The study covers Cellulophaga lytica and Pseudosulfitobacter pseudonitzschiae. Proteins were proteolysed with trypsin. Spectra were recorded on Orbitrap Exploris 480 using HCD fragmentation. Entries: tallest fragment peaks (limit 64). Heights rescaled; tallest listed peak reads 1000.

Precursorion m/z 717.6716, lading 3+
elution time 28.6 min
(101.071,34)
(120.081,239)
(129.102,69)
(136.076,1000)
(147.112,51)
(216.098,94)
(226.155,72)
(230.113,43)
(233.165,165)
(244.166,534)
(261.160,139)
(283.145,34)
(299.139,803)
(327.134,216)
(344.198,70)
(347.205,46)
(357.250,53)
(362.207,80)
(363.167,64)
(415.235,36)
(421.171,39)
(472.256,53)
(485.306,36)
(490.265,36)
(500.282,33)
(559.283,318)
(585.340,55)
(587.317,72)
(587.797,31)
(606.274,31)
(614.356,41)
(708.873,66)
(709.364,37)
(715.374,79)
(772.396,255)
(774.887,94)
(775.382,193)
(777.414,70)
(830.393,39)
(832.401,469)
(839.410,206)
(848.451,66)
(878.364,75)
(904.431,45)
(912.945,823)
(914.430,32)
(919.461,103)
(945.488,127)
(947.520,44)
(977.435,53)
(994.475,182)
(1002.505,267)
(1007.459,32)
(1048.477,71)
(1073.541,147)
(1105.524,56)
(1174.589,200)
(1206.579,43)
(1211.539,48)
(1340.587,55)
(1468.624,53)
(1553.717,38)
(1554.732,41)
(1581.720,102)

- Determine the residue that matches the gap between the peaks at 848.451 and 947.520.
  The match is valine (V): gap 99.069, residue mass 99.068.

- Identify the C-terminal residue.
  Lysine, i.e. K.

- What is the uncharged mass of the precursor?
  With 1.00728 as the proton mass, (m/z − 1.00728) × 3 = 2149.993 Da.

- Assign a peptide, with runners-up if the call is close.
  YYFEDNRTDVAYEQLPK
Confidence: high

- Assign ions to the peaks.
  136.08 is imm(Y), 912.95 is y15++, 299.14 is a2, 244.17 is y2, 120.08 is imm(F), 327.13 is b2, 839.41 is y14++, 994.48 is y16++, 774.89 is y13++, 226.16 is y2-H2O, 777.41 is y6, 129.10 is y1-H2O, 848.45 is y7, 357.25 is y3, 147.11 is y1, 904.43 is y15-NH3++, 947.52 is y8, 614.36 is y5, 421.17 is internal YEQ, 485.31 is y4, 101.07 is imm(Q)
Apparently also in the isolation window: TNFVKNQLTGEFGGVPDTAR [z=3] - 216.10 is b2, 347.21 is y3, 363.17 is b3, 559.28 is y5, 715.37 is y7, 772.40 is y8, 919.46 is y9, 1105.52 is y11, 1206.58 is y12